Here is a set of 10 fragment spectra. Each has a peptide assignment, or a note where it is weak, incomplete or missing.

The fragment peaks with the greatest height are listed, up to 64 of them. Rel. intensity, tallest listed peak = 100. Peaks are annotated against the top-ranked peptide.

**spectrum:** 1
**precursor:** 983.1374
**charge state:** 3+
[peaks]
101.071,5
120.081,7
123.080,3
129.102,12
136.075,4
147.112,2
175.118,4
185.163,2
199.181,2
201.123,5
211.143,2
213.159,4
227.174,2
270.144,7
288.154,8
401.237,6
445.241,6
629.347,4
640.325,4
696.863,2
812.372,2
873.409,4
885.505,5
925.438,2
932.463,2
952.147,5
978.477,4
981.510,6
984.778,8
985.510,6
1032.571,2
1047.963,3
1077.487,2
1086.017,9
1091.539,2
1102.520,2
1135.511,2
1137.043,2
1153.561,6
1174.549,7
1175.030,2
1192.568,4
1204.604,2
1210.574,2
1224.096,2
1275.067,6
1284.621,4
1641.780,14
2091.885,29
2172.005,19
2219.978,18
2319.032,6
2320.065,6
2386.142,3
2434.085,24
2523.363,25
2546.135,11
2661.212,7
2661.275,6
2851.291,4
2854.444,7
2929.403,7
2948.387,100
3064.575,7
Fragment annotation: -
Sequence: unidentified

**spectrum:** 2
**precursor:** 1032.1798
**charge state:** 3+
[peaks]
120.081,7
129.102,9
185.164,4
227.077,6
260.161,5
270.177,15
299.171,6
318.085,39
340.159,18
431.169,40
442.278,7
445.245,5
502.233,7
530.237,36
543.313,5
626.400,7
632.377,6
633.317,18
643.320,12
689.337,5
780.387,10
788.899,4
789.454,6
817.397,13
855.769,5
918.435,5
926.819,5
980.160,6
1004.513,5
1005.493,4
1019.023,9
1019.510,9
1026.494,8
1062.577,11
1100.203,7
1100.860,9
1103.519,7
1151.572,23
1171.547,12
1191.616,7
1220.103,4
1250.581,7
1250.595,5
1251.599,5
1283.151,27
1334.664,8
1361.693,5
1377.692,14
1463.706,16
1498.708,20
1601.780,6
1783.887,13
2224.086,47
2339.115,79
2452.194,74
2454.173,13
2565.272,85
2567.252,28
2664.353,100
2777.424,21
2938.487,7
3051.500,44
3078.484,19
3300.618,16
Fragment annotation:
318.085: b2
431.169: b3
442.278: y4
445.245: int. YALP
530.237: b4
626.400: y6
643.320: b5
789.454: y7
1026.494: p-NH3+++
1283.151: y21++
1601.780: y13-H2O
2224.086: y18
2339.115: y19
2452.194: y20
2565.272: y21
2664.353: y22
2777.424: y23
Sequence: [Carbamyl]-NC[Carbamidomethyl]IVLIDSTPYRQWYESHYALPLGR
Confidence: 40%

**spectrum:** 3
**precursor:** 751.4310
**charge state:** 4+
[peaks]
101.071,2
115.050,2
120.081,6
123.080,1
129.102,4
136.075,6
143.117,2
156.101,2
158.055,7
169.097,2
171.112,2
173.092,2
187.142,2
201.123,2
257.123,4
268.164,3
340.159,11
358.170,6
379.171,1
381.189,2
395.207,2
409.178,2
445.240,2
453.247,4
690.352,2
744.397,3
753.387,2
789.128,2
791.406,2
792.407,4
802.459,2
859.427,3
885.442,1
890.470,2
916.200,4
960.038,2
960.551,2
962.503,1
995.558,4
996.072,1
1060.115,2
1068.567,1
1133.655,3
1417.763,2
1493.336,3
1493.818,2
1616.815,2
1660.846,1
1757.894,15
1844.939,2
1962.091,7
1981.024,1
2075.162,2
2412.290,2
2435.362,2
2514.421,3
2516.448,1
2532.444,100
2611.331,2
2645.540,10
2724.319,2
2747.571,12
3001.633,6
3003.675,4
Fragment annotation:
120.081: Imm-F
129.102: y1-H2O
143.117: int. AV-CO
158.055: b1
169.097: int. PA
171.112: int. AV
201.123: int. VT
257.123: b2
268.164: int. PAV
340.159: b3-H2O
358.170: b3
453.247: b4-H2O
916.200: y24+++
960.038: y16++
995.558: y17++
2435.362: y21
2514.421: y22-H2O
2532.444: y22
2645.540: y23
Sequence: [Carbamyl]-NVTLPAVFKAPIRPDIVNFVHTNLRK
Confidence: 40%

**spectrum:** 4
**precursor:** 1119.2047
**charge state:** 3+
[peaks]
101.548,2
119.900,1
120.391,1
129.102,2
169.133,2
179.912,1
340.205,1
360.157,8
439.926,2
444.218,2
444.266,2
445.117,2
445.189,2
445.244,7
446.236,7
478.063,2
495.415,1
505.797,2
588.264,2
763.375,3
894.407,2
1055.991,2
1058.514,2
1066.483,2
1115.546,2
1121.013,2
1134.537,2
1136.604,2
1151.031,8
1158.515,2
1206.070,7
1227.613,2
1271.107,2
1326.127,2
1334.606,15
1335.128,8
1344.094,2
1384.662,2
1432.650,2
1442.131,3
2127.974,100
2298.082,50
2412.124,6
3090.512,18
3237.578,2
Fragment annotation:
360.157: b3
588.264: b5
763.375: y7
894.407: y8
1055.991: y18-NH3++
1058.514: b9
1115.546: b10
1206.070: y21++
1326.127: y23-H2O++
1335.128: y23++
1384.662: y24++
2127.974: y18
2298.082: y20
Sequence: LMDLDVEQ[Deamidated]LGIPEQEYSC[Carbamidomethyl]VIKMPSGEFAR
Confidence: 80%
Next best: LMDLDVEQLGIPEQEYSC[Carbamidomethyl]VIKMPSGEFAR picked at isotope +1 - 5%
A deamidated peptide is hard to tell from a heavier isotope of the unmodified one.

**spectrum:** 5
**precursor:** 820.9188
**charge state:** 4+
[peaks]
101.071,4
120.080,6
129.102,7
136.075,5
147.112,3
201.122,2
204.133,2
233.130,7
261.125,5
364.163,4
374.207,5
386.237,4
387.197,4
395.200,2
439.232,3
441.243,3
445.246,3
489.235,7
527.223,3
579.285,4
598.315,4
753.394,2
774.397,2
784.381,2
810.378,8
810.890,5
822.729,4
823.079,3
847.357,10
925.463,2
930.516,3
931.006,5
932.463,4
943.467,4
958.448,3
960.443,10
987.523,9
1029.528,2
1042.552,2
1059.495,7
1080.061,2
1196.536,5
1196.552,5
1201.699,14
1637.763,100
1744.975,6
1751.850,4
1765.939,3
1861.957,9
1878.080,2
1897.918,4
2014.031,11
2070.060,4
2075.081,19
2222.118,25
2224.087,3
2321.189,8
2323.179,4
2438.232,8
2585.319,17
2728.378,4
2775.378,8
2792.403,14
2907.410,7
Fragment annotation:
101.071: Imm-Q
129.102: y1-H2O
147.112: y1
201.122: y2-NH3
374.207: y10+++
386.237: y4
774.397: y21+++
847.357: b8
930.516: y17++
960.443: b9
987.523: y18++
1029.528: y19-NH3++
1059.495: b10
1744.975: y16
2075.081: y19
2222.118: y20
2321.189: y21
Sequence: MLLDPM[Dioxidation]GGIVM[Oxidation]TNDGNAILREIQVQHPAAK
Confidence: 20%
Next best: M[Dioxidation]LLDPMGGIVM[Oxidation]TNDGNAILREIQVQHPAAK - 20%
Too few site-determining ions to place the modification firmly.

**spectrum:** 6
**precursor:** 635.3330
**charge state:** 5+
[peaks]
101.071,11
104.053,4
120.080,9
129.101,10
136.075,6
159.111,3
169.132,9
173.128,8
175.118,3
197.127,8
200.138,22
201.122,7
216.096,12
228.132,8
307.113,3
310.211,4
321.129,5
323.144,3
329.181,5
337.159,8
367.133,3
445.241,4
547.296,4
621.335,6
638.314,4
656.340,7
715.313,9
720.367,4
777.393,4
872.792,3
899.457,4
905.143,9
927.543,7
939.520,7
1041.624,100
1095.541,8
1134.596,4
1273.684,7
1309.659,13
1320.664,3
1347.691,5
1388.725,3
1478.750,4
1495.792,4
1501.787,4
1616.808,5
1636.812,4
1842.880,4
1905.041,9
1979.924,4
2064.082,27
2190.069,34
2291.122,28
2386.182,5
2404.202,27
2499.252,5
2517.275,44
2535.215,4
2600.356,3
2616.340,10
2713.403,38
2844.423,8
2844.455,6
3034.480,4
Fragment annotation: -
Sequence: no reliable match

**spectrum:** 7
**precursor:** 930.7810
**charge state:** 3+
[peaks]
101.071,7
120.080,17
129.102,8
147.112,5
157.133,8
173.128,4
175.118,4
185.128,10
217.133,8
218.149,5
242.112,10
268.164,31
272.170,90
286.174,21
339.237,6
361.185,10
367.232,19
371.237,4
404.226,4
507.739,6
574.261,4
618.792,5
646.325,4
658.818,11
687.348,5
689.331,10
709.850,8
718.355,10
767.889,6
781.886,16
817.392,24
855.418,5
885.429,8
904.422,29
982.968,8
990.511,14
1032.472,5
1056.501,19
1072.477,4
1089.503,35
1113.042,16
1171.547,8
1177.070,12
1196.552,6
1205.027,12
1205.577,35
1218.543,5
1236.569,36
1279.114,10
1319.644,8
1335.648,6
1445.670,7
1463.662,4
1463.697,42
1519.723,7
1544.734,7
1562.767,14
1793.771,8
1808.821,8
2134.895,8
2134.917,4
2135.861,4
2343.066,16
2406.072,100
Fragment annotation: -
Sequence: no reliable match

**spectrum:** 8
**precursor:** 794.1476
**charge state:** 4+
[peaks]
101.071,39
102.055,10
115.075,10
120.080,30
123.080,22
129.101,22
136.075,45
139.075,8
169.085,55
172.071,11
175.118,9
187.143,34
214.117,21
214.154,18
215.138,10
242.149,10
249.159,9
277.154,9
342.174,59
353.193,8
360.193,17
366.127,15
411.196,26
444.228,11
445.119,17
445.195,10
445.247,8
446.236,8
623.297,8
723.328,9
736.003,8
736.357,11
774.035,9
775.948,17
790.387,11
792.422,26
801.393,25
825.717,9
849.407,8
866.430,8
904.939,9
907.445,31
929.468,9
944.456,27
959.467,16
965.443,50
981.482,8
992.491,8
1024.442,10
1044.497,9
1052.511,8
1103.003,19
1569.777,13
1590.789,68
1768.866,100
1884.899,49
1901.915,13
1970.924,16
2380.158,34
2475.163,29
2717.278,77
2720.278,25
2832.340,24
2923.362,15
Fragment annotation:
101.071: Imm-Q
102.055: Imm-E
175.118: y1
214.117: b2
342.174: b3
623.297: y11++
801.393: y7
825.717: y22+++
944.456: y26+++
1044.497: y9
2475.163: y22
Sequence: VNQIGSVTESLQAC[Carbamidomethyl]KLAQSNGWGVM[Oxidation]VSHR picked at isotope +1
Confidence: 85%
Modifications: carbamidomethylation on C14 and oxidation on M25; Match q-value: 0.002

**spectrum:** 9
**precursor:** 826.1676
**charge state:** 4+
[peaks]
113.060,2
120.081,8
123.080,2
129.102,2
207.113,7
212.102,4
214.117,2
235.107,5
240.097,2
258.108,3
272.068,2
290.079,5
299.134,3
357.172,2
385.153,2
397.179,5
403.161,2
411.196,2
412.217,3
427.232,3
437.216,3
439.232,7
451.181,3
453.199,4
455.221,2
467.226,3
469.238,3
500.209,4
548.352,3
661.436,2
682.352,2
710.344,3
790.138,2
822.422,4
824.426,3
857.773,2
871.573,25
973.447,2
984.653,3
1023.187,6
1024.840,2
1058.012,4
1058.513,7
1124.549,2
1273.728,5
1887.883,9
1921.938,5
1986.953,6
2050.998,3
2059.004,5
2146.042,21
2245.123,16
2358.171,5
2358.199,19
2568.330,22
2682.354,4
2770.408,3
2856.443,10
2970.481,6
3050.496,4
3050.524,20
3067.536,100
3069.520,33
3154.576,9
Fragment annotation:
120.081: Imm-F
207.113: a2
212.102: int. PN
235.107: b2
299.134: int. SPN
412.217: int. SNPI
500.209: int. PNSSN
824.426: y20+++
973.447: y7
1023.187: y26+++
2059.004: y16
2146.042: y17
2245.123: y18
2358.199: y19
2568.330: y21
2682.354: y22
2856.443: y24
2970.481: y25
3050.524: y26-NH3
3067.536: y26
3069.520: b27-H2O
3154.576: y27
Sequence: FSPNSSNPIIVSC[Carbamidomethyl]GWDKLVKVWNLANC[Carbamidomethyl]K[Crotonyl]
Confidence: 30%

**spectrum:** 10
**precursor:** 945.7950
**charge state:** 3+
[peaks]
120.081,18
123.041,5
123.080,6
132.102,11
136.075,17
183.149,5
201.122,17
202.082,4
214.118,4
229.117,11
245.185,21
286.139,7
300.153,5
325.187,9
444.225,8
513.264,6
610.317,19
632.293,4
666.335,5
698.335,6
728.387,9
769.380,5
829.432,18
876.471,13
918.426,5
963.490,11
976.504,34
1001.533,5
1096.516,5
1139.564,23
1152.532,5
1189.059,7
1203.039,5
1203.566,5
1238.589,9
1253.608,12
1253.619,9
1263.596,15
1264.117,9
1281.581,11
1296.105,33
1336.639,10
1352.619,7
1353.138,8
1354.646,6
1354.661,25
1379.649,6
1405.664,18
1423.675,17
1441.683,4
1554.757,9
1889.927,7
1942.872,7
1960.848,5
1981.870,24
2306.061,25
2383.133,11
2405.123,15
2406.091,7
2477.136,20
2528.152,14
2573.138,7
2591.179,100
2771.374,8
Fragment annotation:
120.081: Imm-F
132.102: y1
136.075: Imm-Y
201.122: int. SI
214.118: int. NV
229.117: int. DI
245.185: y2
286.139: int. VAD
300.153: int. ADL
325.187: int. PLN
610.317: int. PLNVAD
728.387: b6
769.380: b13-NH3++
829.432: b7
976.504: b8
1001.533: y9
1096.516: b18++
1139.564: b9
1238.589: b21++
1253.619: b10
1263.596: y11-H2O
1281.581: y11
1296.105: b22++
1336.639: b11-H2O
1352.619: b23++
1354.661: b11
1423.675: b12-H2O
1441.683: b12
1554.757: b13
1981.870: b16
2306.061: b19
2405.123: b20
2573.138: b22-H2O
2591.179: b22
Sequence: TLRDIETFYNTSIEEM[Oxidation]PLNVADLI with a sodium ion in place of a proton (+21.982 Da); the site is not settled
Confidence: 90%

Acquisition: Organisms in this study: Homo sapiens and Mus musculus. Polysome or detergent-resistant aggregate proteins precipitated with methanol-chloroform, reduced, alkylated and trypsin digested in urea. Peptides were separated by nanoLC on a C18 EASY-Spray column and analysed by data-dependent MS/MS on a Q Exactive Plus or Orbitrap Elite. Protease used: trypsin. Fragment peaks have been charge-reduced to 1+ wherever their charge could be determined.